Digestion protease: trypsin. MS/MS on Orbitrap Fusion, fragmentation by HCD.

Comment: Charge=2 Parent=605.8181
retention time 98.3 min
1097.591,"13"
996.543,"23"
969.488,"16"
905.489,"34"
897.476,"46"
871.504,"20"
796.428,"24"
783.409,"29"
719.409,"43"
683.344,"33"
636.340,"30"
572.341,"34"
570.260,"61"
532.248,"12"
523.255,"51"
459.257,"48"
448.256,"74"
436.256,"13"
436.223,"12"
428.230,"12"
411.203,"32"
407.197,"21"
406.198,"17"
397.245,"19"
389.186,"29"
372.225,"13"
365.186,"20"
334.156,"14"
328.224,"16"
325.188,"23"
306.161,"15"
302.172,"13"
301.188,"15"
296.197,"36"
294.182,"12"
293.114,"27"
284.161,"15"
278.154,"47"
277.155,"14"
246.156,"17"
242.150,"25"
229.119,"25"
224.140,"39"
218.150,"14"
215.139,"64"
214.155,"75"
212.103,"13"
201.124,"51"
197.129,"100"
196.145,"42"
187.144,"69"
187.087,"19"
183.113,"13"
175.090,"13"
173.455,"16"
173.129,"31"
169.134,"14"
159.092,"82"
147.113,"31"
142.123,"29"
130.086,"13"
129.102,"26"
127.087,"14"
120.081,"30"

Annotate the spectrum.
147.113	y1+ +K
218.150	y2+ +A
365.186	y3+ +M(ox)
436.223	y4+ +A
523.255	y5+ +S
636.340	y6+ +I
783.409	y7+ +F
969.488	y8+ +W
242.150	b2+ +QL
428.230	b3+ +W
129.102	y1-H2O+
130.086	y1-NH3+
201.124	y2-NH3+
301.188	y3-CH4SO+
372.225	y4-CH4SO+
459.257	y5-CH4SO+
572.341	y6-CH4SO+
719.409	y7-CH4SO+
905.489	y8-CH4SO+
224.140	b2-H2O+
411.203	b3-NH3+
214.155	a2+
120.081	immonium F
159.092	immonium W

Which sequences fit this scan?
QLWFISAM(ox)AK - 0.99
Probably mixed in: ITVTLIYEMK (2+), giving b2+ 215.139, y2+ 278.154, y3+ 407.197, y4+ 570.260, y5+ 683.344, y6+ 796.428, y7+ 897.476, y8+ 996.543, y9+ 1097.591